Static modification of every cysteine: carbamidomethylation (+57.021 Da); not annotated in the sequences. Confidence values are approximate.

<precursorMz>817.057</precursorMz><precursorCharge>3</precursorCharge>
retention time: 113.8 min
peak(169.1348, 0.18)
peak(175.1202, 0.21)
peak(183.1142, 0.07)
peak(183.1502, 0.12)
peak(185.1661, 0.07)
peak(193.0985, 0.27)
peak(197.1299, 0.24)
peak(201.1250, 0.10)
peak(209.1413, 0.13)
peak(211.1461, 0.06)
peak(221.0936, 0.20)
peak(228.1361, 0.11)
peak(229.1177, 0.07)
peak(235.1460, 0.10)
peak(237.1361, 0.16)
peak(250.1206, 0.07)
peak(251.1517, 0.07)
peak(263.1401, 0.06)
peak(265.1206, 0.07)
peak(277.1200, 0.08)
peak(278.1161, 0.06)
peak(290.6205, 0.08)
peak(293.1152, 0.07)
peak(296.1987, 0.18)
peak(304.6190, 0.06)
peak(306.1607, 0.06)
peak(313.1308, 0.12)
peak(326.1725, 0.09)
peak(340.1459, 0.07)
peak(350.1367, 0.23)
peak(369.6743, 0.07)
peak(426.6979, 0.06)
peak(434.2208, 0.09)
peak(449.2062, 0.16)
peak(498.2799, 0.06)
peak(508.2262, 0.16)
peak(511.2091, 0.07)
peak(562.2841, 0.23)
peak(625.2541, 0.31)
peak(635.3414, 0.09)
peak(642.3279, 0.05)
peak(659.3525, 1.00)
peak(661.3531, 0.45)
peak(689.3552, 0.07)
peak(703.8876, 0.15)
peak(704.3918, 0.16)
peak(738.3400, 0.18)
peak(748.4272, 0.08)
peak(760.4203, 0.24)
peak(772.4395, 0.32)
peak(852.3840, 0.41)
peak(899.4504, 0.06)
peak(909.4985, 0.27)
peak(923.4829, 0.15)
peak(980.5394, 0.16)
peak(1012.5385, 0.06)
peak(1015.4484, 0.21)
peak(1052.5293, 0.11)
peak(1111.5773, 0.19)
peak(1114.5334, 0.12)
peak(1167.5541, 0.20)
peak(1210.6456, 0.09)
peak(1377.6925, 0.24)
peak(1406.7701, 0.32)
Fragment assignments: 175.1202 is y(1), 193.0985 is a(2), 221.0936 is b(2), 306.1607 is y(2), 326.1725 is internal-PID, 350.1367 is b(3), 434.2208 is y(3), 449.2062 is b(4), 562.2841 is y(4), 661.3531 is y(5), 689.3552 is y(11) 2+, 760.4203 is y(6), 923.4829 is y(7), 1052.5293 is y(8), 1167.5541 is y(9), 1377.6925 is y(11)
Plausible peptides:
* GYEVVYMTEPIDEYVVQQMR - confident, 99%
Modifications: none
Formula: C109H165N25O35S2
Observed mass: 2448.149 Da
Order not shown by the fragments: G1-Y2, V5-E9, P10-I11

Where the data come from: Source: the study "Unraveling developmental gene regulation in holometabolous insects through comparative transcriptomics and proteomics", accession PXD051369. The sample is from Bombyx mori. Experimental condition: material: whole animal; time: egg, freshly laid (white); stage: egg. Protease for the digest: trypsin. Note that the data were acquired on Orbitrap Exploris 480 with HCD fragmentation.